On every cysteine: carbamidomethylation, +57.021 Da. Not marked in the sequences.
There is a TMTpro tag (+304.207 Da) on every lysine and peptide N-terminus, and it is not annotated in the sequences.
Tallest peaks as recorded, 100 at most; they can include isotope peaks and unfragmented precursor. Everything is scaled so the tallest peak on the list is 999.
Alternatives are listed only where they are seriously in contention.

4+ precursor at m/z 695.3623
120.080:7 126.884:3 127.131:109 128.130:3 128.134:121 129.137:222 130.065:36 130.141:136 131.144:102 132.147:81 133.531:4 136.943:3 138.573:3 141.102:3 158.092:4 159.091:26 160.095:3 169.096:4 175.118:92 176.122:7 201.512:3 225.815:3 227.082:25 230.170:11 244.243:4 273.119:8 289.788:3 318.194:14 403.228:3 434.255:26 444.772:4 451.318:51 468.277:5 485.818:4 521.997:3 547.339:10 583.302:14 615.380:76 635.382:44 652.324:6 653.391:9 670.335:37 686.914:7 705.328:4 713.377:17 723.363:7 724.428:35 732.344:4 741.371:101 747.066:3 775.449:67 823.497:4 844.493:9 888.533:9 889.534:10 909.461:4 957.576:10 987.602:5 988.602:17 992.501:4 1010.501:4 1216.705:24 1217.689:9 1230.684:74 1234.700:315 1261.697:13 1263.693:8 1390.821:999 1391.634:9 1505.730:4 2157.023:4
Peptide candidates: {"YDSAPATDGSGTALGWTVAW[Oxidation]K": "weak"}
Fragment matches: [(451.32, "y1"), (653.39, "y2"), (724.43, "y3"), (823.50, "y4"), (468.28, "b1"), (583.30, "b2"), (670.34, "b3"), (741.37, "b4"), (909.46, "b6"), (1010.50, "b7"), (635.38, "y2-H2O"), (1263.69, "y8-NH3"), (652.32, "b3-H2O"), (723.36, "b4-H2O"), (992.50, "b7-H2O"), (713.38, "a4"), (159.09, "immonium W"), (127.13, "reporter"), (128.13, "reporter"), (128.13, "reporter"), (129.14, "reporter"), (130.14, "reporter"), (131.14, "reporter"), (132.15, "reporter"), (160.10, "immonium W isotope")]

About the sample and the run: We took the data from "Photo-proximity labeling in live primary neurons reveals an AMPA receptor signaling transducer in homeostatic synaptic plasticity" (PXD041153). Origin (species): Rattus norvegicus. Photo-proximity labeling with antibody-conjugated flavin photocatalysts was used in live primary rat neurons to biotinylate and recover proteins near the GluA1 subunit of AMPA receptors. Enriched proteins were quantified by TMT multiplexed proteomics to find interactors, leading to a calcium sensor involved in homeostatic plasticity. Sample details: material: primary neurons. The proteins underwent trypsin digestion. Measurements were performed with Orbitrap Exploris 480 as the instrument. Fragments with a clear isotope pattern were recalculated as singly charged ions.